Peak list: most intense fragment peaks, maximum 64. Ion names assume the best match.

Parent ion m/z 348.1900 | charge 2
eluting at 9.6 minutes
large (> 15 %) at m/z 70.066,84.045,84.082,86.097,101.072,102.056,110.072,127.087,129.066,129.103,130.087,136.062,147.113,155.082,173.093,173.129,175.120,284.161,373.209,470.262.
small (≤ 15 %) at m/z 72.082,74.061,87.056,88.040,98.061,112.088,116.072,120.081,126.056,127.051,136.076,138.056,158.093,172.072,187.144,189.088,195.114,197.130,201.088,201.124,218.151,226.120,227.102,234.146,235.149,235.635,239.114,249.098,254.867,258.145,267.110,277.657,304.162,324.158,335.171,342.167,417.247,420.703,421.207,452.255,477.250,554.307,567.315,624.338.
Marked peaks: 70.066: immonium P, 84.045: immonium E-H2O, 84.082: immonium K-NH3, 101.072: a2, 102.056: immonium E, 127.087: int. GP-CO, 129.066: b2, 129.103: y1-H2O, 130.087: y1-NH3, 147.113: y1, 155.082: int. GP, 195.114: int. PP, 226.120: b3, 227.102: int. PE, 235.635: y4(2+), 258.145: y2-H2O, 284.161: y5(2+), 304.162: y6-NH3(2+), 324.158: int. PPE, 373.209: y3, 421.207: int. PPPE, 452.255: y4-H2O, 470.262: y4, 567.315: y5, 624.338: y6
Call: AGPPPEK [98%]
Modified residues: none; Calculated monoisotopic mass: 694.3650 Da; Error: +0.7 ppm; Protein's organism: Homo sapiens

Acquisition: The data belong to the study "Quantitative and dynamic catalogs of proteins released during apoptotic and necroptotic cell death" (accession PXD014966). The sample was prepared from Homo sapiens. Sample conditions: time: 7 h; method: label-free. The proteins were cleaved with trypsin. Fragmented using HCD.